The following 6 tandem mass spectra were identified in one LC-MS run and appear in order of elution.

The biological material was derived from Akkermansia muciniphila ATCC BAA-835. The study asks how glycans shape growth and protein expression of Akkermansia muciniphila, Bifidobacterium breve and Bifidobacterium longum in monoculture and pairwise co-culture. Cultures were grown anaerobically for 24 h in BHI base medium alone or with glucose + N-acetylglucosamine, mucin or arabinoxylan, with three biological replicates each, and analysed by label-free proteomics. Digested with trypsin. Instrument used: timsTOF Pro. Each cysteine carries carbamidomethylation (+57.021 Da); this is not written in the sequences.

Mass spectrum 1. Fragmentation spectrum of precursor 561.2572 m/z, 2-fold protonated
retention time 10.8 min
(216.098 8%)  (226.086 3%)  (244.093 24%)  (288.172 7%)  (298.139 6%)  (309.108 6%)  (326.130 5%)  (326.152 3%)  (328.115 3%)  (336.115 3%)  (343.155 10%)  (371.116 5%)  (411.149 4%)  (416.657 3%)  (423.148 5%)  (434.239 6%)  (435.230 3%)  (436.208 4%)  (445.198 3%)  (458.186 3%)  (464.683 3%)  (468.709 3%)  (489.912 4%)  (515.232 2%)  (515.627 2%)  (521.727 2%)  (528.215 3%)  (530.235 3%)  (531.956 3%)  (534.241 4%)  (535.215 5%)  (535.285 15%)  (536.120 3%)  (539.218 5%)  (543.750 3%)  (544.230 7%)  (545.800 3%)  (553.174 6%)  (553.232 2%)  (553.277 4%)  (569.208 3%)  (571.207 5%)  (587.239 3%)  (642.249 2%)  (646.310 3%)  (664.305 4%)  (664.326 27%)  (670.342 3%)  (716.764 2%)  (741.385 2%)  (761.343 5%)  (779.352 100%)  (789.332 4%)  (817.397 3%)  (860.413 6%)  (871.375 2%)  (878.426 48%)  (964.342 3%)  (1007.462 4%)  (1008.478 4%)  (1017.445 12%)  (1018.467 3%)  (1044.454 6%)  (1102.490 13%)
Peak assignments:
y3 +TWK 434.239
y4 +T 535.285
y5 +E 664.326
y6 +D 779.352
y7 +V 878.426
y8 +E 1007.462
b2 +NE 244.093
b3 +V 343.155
b4 +D 458.186
b5 +E 587.239
b7 +TT 789.332
y5-H2O 646.310
y6-H2O 761.343
y7-H2O 860.413
b2-H2O 226.086
b3-NH3 326.130
a2 216.098
Likeliest peptide: NEVDETTWK 0.99
Matched intensity: 59% | From protein: Lysine--tRNA ligase (lysS, B2UQ97) | Observed mass: 1120.500 Da

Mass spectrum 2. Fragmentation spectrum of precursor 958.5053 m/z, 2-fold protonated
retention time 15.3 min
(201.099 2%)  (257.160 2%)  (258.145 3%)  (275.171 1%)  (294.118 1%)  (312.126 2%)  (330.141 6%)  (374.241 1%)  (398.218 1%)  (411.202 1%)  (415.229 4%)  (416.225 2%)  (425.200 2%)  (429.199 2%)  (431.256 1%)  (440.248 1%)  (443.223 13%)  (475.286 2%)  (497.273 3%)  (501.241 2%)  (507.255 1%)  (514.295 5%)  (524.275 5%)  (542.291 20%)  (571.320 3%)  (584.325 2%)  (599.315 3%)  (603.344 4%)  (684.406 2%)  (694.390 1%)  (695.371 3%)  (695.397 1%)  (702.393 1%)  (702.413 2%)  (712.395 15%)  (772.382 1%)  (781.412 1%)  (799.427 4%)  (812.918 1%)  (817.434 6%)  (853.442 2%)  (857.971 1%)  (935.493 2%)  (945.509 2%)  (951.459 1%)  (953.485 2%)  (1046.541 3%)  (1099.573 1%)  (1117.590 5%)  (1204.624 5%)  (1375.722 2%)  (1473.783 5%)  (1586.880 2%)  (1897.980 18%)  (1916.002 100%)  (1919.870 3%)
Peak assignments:
y2 +QK 275.171
y3 +V 374.241
y4 +T 475.286
y5 +Q 603.344
y6 +V 702.413
y7 +D 817.434
y8 +Q 945.509
y9 +T 1046.541
y10 +A 1117.590
y11 +S 1204.624
y14 +VGL 1473.783
y15 +I 1586.880
y16 2+ +Q 857.971
b4 330.141
b5 +I 443.223
b6 +V 542.291
b7 +G 599.315
b8 +L 712.395
b9 +S 799.427
b12 +ATQ 1099.573
y2-H2O 257.160
y2-NH3 258.145
y6-H2O 684.406
b4-H2O 312.126
b6-H2O 524.275
b8-H2O 694.390
b8-NH3 695.371
b9-H2O 781.412
b10-NH3 853.442
a5 415.229
a6 514.295
a7 571.320
precursor 1916.002
Likeliest peptide: GSGQIVGLSATQDVQTVQK 0.99
Matched intensity: 82% | From protein: ABC transporter related (Amuc_0963, B2UQR0) | Observed mass: 1914.996 Da

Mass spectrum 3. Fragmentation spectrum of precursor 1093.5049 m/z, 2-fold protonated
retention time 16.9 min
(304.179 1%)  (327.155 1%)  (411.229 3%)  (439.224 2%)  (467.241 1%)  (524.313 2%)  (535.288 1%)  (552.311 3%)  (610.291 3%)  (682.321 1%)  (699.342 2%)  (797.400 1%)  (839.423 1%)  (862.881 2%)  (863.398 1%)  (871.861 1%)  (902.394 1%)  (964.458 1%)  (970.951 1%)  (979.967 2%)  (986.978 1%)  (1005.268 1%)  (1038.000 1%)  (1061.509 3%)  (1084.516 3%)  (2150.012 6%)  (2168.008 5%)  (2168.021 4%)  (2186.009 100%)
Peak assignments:
y5 610.291
y7 +EY 902.394
b5 439.224
b6 +L 552.311
b7 +M(+15.99) 699.342
y16-NH3 2+ 970.951
b6-NH3 535.288
b7-NH3 682.321
a6 524.313
precursor-CH4SO 2+ 1061.509
precursor 2186.009
Likeliest peptide: NGGPILM(+15.99)TQLENEYGSYQR 0.90
Matched intensity: 75% | From protein: Beta-galactosidase (Amuc_0771, B2UQ71) | Observed mass: 2184.995 Da

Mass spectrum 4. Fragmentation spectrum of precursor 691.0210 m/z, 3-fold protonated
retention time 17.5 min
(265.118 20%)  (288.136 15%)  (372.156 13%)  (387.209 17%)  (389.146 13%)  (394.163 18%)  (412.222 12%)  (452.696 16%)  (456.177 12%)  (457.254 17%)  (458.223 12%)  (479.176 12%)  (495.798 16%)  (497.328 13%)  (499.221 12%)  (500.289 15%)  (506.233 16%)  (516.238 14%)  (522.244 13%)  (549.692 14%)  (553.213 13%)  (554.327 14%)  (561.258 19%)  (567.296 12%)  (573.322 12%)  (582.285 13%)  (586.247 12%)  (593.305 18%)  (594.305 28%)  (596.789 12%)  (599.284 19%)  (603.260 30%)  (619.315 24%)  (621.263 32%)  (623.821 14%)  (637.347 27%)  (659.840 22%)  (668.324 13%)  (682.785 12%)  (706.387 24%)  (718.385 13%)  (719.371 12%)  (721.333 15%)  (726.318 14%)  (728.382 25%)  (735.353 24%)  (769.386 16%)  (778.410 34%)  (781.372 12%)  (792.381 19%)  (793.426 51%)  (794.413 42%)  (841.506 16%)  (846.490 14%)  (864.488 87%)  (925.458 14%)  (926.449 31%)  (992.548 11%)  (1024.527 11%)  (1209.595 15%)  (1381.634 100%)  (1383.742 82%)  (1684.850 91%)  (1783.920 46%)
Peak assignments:
y8 864.488
y9 +Q 992.548
y14 2+ 778.410
y15 +E 1684.850
y16 +V 1783.920
b3 +GMV 288.136
b4 +V 387.209
y8-H2O 846.490
y11-NH3 2+ 573.322
y12-H2O 2+ 637.347
y13-NH3 2+ 719.371
b6-H2O 599.284
internal-ETY 394.163
internal-PAAEH 506.233
internal-PAAEHL 619.315
Likeliest peptide: GMVVETYEIGQPAAEHLVK 0.90
Matched intensity: 31% | From protein: DUF302 domain-containing protein (Amuc_1196, B2URD6) | Observed mass: 2070.041 Da

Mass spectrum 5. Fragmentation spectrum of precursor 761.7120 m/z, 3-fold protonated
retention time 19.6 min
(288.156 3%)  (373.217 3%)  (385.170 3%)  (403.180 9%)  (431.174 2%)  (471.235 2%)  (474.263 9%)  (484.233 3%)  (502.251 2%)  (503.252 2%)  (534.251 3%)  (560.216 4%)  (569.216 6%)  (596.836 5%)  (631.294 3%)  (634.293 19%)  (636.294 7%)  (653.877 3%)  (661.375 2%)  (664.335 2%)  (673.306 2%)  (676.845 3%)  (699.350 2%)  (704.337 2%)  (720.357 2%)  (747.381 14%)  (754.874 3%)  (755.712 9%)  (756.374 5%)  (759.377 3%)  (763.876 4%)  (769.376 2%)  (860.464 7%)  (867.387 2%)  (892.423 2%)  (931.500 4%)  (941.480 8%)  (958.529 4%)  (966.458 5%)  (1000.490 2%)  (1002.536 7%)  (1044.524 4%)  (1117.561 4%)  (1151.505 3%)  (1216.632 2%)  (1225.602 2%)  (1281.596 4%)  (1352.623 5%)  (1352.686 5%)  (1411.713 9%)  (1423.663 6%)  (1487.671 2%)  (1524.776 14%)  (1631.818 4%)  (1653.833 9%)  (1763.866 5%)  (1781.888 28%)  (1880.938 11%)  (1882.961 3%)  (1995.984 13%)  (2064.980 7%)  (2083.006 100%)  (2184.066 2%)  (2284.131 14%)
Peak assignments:
y3 +PTR 373.217
y4 +T 474.263
y5 +C 634.293
y6 +L 747.381
y7 +L 860.464
y8 +A 931.500
y9 +A 1002.536
y10 +D 1117.561
y11 +V 1216.632
y16 1781.888
y17 +V 1880.938
y18 +D 1995.984
y19 +S 2083.006
b3 +TVS 288.156
b4 +D 403.180
b5 +V 502.251
b6 +E 631.294
b10 2+ 534.251
b12 +VD 1281.596
b13 +A 1352.623
b14 +A 1423.663
y16-H2O 1763.866
y19-H2O 2064.980
b4-H2O 385.170
b5-H2O 484.233
b16-H2O 1631.818
precursor-H2O 3+ 755.712
internal-SDVE 431.174
Likeliest peptide: TVSDVEELGHVDAALLCTPTR 0.99
Matched intensity: 66% | From protein: Meso-diaminopimelate D-dehydrogenase (Amuc_0581, B2UPE1) | Observed mass: 2282.114 Da

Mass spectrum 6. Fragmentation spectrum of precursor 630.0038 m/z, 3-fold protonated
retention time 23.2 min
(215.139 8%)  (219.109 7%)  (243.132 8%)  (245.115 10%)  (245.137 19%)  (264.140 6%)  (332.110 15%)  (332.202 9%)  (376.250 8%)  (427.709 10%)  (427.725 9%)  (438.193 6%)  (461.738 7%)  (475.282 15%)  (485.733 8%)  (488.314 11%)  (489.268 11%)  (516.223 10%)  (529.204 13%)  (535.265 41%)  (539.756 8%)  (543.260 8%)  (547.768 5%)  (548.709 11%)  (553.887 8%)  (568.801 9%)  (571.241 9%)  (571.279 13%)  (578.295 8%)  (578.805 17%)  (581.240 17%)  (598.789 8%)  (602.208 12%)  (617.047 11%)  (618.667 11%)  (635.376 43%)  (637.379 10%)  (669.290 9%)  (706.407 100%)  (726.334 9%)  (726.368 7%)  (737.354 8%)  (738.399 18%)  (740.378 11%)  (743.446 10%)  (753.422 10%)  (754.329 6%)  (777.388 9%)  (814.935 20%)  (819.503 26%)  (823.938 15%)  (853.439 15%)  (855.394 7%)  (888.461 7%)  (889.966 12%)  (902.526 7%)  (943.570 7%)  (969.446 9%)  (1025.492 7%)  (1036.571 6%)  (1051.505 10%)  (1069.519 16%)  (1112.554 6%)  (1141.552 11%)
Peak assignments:
y4 488.314
y5 +F 635.376
y6 +A 706.407
y7 +I 819.503
b2 +LE 243.132
b7 853.439
b9 +DT 1069.519
b9 2+ 535.265
y2-NH3 245.115
y8-H2O 902.526
y14-NH3 2+ 814.935
b9-H2O 1051.505
a2 215.139
internal-DDT 332.110
internal-FLID 489.268
Likeliest peptide: LEERPIDDTIAFLIDK 0.90
Matched intensity: 42% | From protein: Protein translocase subunit SecA (secA, B2UPV6) | Observed mass: 1886.990 Da